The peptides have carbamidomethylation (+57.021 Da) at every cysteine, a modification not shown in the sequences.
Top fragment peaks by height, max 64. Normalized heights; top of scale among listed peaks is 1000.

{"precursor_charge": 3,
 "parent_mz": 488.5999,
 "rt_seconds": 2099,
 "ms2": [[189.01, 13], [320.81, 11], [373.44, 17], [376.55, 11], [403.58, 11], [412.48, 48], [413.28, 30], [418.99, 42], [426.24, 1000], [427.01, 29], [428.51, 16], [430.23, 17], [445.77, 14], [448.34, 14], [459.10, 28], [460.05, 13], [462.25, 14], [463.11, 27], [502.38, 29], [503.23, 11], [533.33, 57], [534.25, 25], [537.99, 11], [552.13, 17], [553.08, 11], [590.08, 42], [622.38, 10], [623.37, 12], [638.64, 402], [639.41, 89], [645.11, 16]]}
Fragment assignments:
502.38: y4
412.48: y7++ +PSH
533.33: y9++ +LE
590.08: y10++ +L
638.64: y11++ +P
426.24: y11+++
503.23: y4 isotope
First choice: STPLLEPSHEVVR
Estimated confidence: very high, 99%
Modifications: none | Elemental formula: C64H106N18O21 | Monoisotopic mass: 1462.7780 Da | Mass error: -0.1 ppm | Explained intensity: 76% | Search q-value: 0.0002

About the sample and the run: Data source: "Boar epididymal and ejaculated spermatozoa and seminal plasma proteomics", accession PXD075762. Sample from Sus scrofa domesticus. Sample details: strain: Pietrain; material: ejaculated spermatozoa; health: mature fertile; fraction: gel band 3; extract: SDS extraction, SDS-PAGE in-gel tryptic digest. Peptides were generated by digestion with trypsin. Instrument: LTQ Orbitrap Velos (fragmentation by CID). Fragments were measured at unit resolution, so match them within 0.5 m/z.